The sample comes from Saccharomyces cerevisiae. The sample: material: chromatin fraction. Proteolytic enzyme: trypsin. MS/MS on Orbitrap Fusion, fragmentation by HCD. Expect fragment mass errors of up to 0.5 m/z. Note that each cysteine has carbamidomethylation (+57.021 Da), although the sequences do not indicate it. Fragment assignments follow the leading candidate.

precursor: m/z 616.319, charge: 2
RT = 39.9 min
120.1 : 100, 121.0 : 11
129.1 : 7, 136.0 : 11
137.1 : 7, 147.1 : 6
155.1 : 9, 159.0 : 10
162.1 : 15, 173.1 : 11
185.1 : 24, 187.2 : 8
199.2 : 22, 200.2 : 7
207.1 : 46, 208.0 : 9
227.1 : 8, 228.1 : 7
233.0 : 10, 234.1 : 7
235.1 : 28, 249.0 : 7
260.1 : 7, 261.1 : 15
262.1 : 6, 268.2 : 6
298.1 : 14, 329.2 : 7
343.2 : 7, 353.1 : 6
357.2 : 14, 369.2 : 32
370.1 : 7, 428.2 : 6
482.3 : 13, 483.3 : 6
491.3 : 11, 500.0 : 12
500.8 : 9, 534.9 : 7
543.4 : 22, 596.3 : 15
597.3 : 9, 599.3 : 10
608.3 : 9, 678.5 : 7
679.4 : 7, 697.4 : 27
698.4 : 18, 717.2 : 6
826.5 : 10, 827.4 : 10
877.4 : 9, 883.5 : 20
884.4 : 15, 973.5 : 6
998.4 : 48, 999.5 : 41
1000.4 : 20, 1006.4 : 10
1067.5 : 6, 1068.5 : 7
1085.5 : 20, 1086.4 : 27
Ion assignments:
* 185.1 = y1
* 298.1 = y2
* 369.2 = y3
* 482.3 = y4
* 596.3 = y5
* 697.4 = y6
* 826.5 = y7
* 883.5 = y8
* 235.1 = b2
* 1067.5 = y10-NH3
* 207.1 = a2
* 370.1 = y3 13C
* 884.4 = y8 13C
Putative peptide: FSNGETNIALR[+10.0083]
Assignment confidence: 99%
Also possible: -
Mods: a heavy SILAC label on R11
Molecular formula: C46[13C]6H84N12[15N]4O18
From protein: Ribose-phosphate pyrophosphokinase 5 (PRS5, Q12265)